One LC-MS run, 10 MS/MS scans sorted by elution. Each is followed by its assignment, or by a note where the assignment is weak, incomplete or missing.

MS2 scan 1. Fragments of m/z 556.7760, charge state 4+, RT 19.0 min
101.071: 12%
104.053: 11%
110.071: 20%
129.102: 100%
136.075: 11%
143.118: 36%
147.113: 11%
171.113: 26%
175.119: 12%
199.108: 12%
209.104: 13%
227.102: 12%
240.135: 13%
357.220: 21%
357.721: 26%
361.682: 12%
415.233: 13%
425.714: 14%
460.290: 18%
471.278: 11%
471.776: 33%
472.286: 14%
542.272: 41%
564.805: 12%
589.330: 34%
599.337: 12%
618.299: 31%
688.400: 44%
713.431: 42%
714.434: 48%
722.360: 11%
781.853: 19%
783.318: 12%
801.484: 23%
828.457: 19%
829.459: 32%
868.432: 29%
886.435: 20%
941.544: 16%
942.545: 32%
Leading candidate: LKEKYPDDPQKVNMEMMK
ID confidence: 60%
Fragment matches:
- immonium Q, 101.07
- immonium M, 104.05
- y1-H2O, 129.10
- immonium Y, 136.08
- y1, 147.11
- y10(2+), 618.30
- y13(2+), 781.85
- y6, 783.32
Probable second peptide in the scan: AHGLYPTQIVEAGKGK, charge 3, m/z 556.97; its peaks: b2 209.10, y5 460.29, b5 542.27, y6 589.33, y7 688.40, y8 801.48, b8 868.43

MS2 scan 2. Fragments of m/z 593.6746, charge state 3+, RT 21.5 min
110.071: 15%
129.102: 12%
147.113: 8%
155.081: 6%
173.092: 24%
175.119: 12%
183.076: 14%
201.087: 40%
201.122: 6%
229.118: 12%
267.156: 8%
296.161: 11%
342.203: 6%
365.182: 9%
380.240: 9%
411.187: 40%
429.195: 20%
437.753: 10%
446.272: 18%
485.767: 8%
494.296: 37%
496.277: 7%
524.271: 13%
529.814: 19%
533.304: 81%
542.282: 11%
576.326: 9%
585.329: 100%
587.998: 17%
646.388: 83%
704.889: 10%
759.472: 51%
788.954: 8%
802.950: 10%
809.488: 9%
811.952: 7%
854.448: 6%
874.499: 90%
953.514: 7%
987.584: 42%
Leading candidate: RAMEAVGVRPEIVPVR
ID confidence: 90%
Precursor error: +1.9 ppm | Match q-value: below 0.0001 | Organism: Akkermansia muciniphila
Fragment matches:
- y1, 175.12
- b9(2+), 485.77
- parent-NH3(3+), 588.00
- b13(2+), 704.89
- b15(2+), 802.95
- y7, 809.49
- y15(2+), 811.95
Probable second peptide in the scan: EALDLLSGNKK, charge 2, m/z 594.34; its peaks: y1 147.11, b2 201.09, b4 429.20, y4 446.27, y5 533.30, b5 542.28, y6 646.39, y7 759.47, y8 874.50, y9 987.58

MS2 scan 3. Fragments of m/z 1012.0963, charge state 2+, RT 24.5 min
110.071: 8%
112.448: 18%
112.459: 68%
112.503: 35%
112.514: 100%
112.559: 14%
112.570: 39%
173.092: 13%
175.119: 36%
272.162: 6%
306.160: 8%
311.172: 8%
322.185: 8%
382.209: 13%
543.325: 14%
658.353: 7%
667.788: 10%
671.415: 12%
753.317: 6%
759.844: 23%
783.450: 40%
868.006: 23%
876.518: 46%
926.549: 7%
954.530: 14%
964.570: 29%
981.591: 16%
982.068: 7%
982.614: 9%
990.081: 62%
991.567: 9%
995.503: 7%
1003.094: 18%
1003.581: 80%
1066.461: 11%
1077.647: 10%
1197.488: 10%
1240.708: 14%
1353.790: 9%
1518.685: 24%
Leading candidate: TAVPVNALYLPGRKPAVTR
ID confidence: 90%
Precursor error: +2.1 ppm | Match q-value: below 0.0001 | Organism: Akkermansia muciniphila
Fragment matches:
- b2, 173.09
- y1, 175.12
- b3, 272.16
- int(PVN), 311.17
- int(PVNA), 382.21
- y5, 543.33
- int(PVNALY), 658.35
- y6, 671.42
- y16-NH3(2+), 868.01
- y16(2+), 876.52
- y9-NH3, 964.57
- y9, 981.59
- parent-H2O(2+), 1003.09
- parent-NH3(2+), 1003.58
- y10-NH3, 1077.65
- y11-NH3, 1240.71
- y12-NH3, 1353.79

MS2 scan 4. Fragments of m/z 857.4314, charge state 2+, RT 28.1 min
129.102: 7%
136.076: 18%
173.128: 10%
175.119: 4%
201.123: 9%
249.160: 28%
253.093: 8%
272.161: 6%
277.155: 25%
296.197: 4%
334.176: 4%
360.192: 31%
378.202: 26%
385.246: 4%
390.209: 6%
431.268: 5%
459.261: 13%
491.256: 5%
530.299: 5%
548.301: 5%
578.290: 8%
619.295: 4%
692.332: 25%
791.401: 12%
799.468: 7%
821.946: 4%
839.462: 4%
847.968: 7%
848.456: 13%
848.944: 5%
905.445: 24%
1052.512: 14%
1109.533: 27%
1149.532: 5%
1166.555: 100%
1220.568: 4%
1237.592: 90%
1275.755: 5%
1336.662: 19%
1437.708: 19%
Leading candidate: YLTVAGGFNVNSTSQR
ID confidence: 99%
Precursor error: +0.0 ppm | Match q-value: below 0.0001
Fragment matches:
- immonium Y, 136.08
- int(TV-CO), 173.13
- y1, 175.12
- int(TV), 201.12
- a2, 249.16
- int(TVA), 272.16
- b2, 277.16
- b3-H2O, 360.19
- b3, 378.20
- int(LTVA), 385.25
- y3, 390.21
- b4-H2O, 459.26
- y4, 491.26
- b5-H2O, 530.30
- y5, 578.29
- y12(2+), 619.30
- y6, 692.33
- y7, 791.40
- y8, 905.45
- y9, 1052.51
- y10, 1109.53
- y11-NH3, 1149.53
- y11, 1166.56
- y12-NH3, 1220.57
- y12, 1237.59
- y13, 1336.66
- y14, 1437.71

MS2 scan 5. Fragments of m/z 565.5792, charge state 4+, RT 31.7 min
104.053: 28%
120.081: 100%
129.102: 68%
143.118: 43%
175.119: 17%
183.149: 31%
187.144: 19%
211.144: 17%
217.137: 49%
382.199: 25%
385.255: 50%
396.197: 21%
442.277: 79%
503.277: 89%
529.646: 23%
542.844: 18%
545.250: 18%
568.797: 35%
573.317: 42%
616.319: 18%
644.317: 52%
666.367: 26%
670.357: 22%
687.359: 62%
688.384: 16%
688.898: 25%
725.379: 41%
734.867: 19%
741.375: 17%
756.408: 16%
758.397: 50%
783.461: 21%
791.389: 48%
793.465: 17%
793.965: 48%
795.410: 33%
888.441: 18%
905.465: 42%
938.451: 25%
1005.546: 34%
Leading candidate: GIEKIELKVIMPLEGSHPLR
ID confidence: 90%
Precursor error: +2.5 ppm | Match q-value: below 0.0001 | Organism: Akkermansia muciniphila
Fragment matches:
- immonium M, 104.05
- a2, 143.12
- y1, 175.12
- y3, 385.26
- y9(2+), 503.28
- y10(2+), 568.80
- y6, 666.37
- b7, 783.46
- y7, 795.41
- y9, 1005.55
Probable second peptide in the scan: GSRPM[Oxidation]VFFANMGPLR, charge 3, m/z 565.95; its peaks: y4 442.28, b5 545.25, y5 573.32, b6 644.32, y6 687.36, y7 758.40, b7 791.39, y8 905.47, b8 938.45

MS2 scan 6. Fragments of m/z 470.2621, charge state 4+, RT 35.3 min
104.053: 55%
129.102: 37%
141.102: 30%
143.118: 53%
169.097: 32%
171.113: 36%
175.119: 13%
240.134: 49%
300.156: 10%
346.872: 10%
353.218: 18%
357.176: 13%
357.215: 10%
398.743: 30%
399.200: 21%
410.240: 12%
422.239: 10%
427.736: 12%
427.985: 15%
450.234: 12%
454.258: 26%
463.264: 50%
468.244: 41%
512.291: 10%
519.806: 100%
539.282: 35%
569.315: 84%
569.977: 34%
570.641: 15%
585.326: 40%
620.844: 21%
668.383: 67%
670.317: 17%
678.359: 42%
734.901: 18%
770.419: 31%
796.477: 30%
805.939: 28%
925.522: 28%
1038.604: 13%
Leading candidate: VAPAALDAMIEKVGLSHR
ID confidence: 99%
Precursor error: -0.0 ppm | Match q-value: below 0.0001 | Organism: Akkermansia muciniphila
Fragment matches:
- immonium M, 104.05
- int(AP-CO), 141.10
- a2, 143.12
- int(AP), 169.10
- b2, 171.11
- y1, 175.12
- int(APA), 240.13
- int(ALD), 300.16
- y9(3+), 346.87
- int(PAAL), 353.22
- int(EKV), 357.22
- y7(2+), 398.74
- b5, 410.24
- y16(4+), 427.74
- y16(4+) M+1, 427.99
- y8-H2O(2+), 454.26
- y8(2+), 463.26
- int(PAALD), 468.24
- y4, 512.29
- y9(2+), 519.81
- int(PAALDA), 539.28
- y5, 569.32
- y16(3+), 569.98
- y10(2+), 585.33
- y11(2+), 620.84
- y6, 668.38
- y12(2+), 678.36
- y13(2+), 734.90
- y14(2+), 770.42
- y7, 796.48
- y15(2+), 805.94
- y8, 925.52
- y9, 1038.60

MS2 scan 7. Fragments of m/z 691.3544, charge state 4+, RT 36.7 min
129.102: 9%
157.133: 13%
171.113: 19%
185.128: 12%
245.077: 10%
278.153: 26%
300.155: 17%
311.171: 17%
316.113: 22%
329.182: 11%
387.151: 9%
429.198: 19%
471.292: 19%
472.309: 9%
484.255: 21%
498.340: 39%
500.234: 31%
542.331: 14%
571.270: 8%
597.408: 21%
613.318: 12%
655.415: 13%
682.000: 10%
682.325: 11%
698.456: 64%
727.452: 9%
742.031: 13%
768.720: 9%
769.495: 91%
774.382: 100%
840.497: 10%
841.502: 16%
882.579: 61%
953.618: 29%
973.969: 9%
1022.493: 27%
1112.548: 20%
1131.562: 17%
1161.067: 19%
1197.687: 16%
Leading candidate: IGASLPPSMEDRVVDIDLRGTFDMK
ID confidence: 90%
Precursor error: +3.8 ppm | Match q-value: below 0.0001 | Organism: Akkermansia muciniphila
Fragment matches:
- y1-H2O, 129.10
- b2, 171.11
- y2, 278.15
- b4-H2O, 311.17
- b4, 329.18
- y8(2+), 484.26
- y19(3+), 742.03
- y20(3+), 774.38
- y19(2+), 1112.55
- y20(2+), 1161.07
Probable second peptide in the scan: ALDEALATVPLIR, charge 2, m/z 691.41; its peaks: b2 185.13, b3 300.16, b4 429.20, y4 498.34, b5 500.23, y5 597.41, b6 613.32, y6 698.46, y7 769.50, y8 882.58, y9 953.62, y11 1197.69

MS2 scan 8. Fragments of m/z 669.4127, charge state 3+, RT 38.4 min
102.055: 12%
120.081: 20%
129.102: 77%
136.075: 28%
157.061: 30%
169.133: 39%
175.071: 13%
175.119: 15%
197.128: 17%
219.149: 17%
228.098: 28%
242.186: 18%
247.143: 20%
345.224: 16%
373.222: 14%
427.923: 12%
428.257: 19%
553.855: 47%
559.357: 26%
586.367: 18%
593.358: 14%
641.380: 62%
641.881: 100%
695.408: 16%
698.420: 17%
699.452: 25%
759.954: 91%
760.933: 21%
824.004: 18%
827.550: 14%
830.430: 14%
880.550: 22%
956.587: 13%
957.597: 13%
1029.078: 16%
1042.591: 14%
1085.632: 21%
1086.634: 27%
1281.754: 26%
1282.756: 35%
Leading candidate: FVLKPLSDIRPELILPR
ID confidence: 90%
Precursor error: +3.7 ppm | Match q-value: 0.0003 | Organism: Akkermansia muciniphila
Fragment matches:
- immonium E, 102.06
- immonium F, 120.08
- y1, 175.12
- a2, 219.15
- b2, 247.14
- y9(2+), 553.86
- y13(2+), 759.95
- y14(2+), 824.00
- y15(2+), 880.55
Probable second peptide in the scan: SSAPFKPLYESALPVEEKLNIIAR, charge 4, m/z 668.87; its peaks: b2 175.07, y5 586.37, y6 699.45, y7 827.55, y8 956.59, y9 1085.63, y11 1281.75

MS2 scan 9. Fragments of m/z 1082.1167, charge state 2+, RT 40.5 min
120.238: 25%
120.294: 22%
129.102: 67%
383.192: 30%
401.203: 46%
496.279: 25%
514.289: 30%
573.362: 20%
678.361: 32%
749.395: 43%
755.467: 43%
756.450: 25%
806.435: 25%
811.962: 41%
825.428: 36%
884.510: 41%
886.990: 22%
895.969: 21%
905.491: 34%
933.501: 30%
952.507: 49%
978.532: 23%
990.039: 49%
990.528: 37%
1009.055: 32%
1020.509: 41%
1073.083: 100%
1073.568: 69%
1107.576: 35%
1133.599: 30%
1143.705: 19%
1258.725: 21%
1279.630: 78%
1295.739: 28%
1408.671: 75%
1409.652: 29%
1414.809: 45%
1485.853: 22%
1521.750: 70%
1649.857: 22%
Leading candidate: IAIGADHAGVDLKETVAELLK
ID confidence: 90%
Precursor error: +11.2 ppm | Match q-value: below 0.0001 | Organism: Akkermansia muciniphila
Fragment matches:
- y1-H2O, 129.10
- y5, 573.36
- b7, 678.36
- b8, 749.40
- y7-H2O, 755.47
- y7-NH3, 756.45
- y15(2+), 811.96
- y8-H2O, 884.51
- b18(2+), 895.97
- b10, 905.49
- y18(2+), 933.50
- b19(2+), 952.51
- y19(2+), 990.04
- b20(2+), 1009.06
- b11, 1020.51
- parent-H2O(2+), 1073.08
- b12, 1133.60
- y10, 1143.71
- y11, 1258.73
- y13, 1414.81
- y14, 1485.85
Probable second peptide in the scan: AIDTLKLEGDEATGAQIVYR, charge 2, m/z 1082.07; its peaks: b4 401.20, b5 514.29, y9 978.53, y10 1107.58, y12 1279.63, y13 1408.67, y14 1521.75, y15 1649.86

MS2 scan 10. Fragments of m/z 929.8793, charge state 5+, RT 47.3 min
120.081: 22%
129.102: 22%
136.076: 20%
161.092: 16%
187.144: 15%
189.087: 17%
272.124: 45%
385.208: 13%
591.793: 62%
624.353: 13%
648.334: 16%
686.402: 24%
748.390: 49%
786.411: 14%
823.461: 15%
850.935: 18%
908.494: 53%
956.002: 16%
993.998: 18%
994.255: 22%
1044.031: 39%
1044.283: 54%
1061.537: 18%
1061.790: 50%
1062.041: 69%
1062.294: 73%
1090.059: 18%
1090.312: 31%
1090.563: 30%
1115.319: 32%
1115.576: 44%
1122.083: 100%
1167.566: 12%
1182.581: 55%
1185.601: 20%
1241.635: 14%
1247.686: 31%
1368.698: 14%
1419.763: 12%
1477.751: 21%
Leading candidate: STTLASIVDFINQDRHDHIITLEDPIEYLIPSKNCHVNQR
ID confidence: 60%
Fragment matches:
- immonium F, 120.08
- immonium Y, 136.08
- a2, 161.09
- b2, 189.09
- b3-H2O, 272.12
- b4-H2O, 385.21
- y10(2+), 591.79
- y11(2+), 648.33
- y13(2+), 786.41
- y14(2+), 850.94
- y16(2+), 956.00
- y10, 1182.58
- y21(2+), 1241.64

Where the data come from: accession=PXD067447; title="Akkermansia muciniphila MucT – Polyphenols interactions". The sample derives from Akkermansia muciniphila ATCC BAA-835. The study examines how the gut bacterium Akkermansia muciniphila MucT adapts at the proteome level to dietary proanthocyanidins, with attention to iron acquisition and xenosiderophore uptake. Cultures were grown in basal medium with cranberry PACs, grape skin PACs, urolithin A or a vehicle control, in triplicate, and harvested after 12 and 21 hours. Recorded for this sample: strain: MucT (ATCC BAA-835); material: cells; medium: basal medium; treatment: vehicle control; time: 21 h. The enzyme used for digestion was trypsin. Precursors were fragmented using HCD; instrument: Orbitrap Exploris 480.